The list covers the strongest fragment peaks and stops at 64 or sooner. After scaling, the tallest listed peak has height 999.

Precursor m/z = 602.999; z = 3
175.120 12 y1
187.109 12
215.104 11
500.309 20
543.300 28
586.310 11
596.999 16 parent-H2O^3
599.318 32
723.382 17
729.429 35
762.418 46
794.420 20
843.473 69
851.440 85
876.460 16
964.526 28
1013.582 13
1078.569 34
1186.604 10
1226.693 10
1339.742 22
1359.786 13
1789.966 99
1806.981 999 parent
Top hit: APGPPFPQTLGIANVATR (0.50)

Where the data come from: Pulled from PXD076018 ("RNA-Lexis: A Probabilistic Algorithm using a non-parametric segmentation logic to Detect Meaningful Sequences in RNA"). The biological source of the sample is Homo sapiens. The proteins were cleaved with trypsin. Measured on Orbitrap Exploris 480. The peak lists were processed by MaxQuant, which moves fragments of known charge to their 1+ m/z.